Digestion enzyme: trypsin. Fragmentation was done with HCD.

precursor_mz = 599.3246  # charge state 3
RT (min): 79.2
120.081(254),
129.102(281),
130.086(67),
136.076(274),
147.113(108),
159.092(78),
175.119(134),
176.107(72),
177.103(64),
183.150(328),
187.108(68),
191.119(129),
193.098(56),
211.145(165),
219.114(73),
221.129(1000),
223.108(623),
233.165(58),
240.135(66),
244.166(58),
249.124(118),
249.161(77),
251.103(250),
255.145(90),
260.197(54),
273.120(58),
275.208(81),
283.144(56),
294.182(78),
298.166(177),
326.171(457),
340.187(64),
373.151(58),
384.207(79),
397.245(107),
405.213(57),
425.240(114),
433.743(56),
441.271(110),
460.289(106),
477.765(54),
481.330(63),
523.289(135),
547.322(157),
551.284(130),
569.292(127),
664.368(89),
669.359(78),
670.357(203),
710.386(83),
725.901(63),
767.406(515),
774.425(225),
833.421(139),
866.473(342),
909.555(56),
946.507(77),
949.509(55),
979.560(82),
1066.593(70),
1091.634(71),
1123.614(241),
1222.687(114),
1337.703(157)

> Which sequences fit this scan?
TFPLDVGSIVGYSGQKK
Conf.: confident, 99%

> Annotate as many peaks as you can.
120.081	F immonium
129.102	y1-H2O
130.086	y1-NH3
136.076	Y immonium
147.113	y1
183.150	int PL-CO
211.145	int PL
221.129	a2
223.108	int YS-CO
249.124	b2
251.103	int YS
273.120	int SGQ
275.208	y2
326.171	int PLD
384.207	y7++
425.240	int PLDV
433.743	y8++
460.289	y4
547.322	y5
569.292	int PLDVGS
669.359	y13++
710.386	y6
725.901	y14++
767.406	y7
774.425	y15++
866.473	y8
979.560	y9
1066.593	y10
1123.614	y11
1222.687	y12
1337.703	y13

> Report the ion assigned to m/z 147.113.
m/z: 147.113 | Ion: y1 | Description: the last residue (K), charge 1+

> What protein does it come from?
Prolyl endopeptidase (PREP, P48147), residues 374 to 390.

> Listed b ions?
b2.